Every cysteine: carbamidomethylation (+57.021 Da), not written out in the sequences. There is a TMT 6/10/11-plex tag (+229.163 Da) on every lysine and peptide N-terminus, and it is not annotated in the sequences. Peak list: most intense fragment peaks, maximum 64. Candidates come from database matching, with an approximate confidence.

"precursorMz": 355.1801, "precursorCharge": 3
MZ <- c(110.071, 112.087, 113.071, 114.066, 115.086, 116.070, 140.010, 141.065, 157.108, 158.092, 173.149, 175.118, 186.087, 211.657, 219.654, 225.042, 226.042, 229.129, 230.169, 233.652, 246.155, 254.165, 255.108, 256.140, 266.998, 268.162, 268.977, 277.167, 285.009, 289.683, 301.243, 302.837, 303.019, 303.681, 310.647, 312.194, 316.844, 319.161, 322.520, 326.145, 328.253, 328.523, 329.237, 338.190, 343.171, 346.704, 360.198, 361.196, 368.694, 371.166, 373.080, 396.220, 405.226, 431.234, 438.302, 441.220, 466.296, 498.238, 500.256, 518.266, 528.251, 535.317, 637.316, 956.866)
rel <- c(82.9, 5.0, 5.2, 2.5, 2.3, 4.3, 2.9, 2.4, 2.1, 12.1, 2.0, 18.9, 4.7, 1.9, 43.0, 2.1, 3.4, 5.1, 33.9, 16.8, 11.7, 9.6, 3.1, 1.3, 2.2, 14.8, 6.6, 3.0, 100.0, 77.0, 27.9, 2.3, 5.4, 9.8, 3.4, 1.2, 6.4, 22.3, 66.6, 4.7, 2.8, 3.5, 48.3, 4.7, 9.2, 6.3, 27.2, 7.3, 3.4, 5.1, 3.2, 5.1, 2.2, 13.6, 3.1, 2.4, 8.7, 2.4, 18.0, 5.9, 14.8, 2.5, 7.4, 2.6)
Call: VHS(ph)ANAR
Chance of being right: 99%
Competing matches: none
Modified residues: phosphorylation on S3; Elemental formula: C38[13C]4H72N14[15N]O15P; Matched intensity: 57%; Cleavages seen: 6 of 6; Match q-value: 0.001; Measured neutral mass: 1062.518 Da; Order not fixed by the main ion series: none
Peak labels: 175.118 [y1 +R] | 246.155 [y2 +A] | 360.198 [y3 +N] | 431.234 [y4 +A] | 329.237 [b1 +V] | 466.296 [b2 +H] | 233.652 [b2++] | 157.108 [y1-H2O] | 158.092 [y1-NH3] | 229.129 [y2-NH3] | 343.171 [y3-NH3] | 500.256 [y5-H3PO4] | 637.316 [y6-H3PO4] | 319.161 [y6-H3PO4++] | 535.317 [b3-H3PO4] | 268.162 [b3-H3PO4++] | 303.681 [b4-H3PO4++] | 396.220 [b6-H3PO4++] | 301.243 [a1] | 438.302 [a2] | 322.520 [p-H3PO4+++] | 186.087 [AN internal] | 110.071 [immonium H] | 112.087 [immonium R-NH3] | 230.169 [cleaved tag]

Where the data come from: Species: Chlamydomonas reinhardtii. Sample details: method: TMT 6-plex, Q Exactive Plus. For digestion, trypsin was used. Tandem mass spectra were obtained by HCD.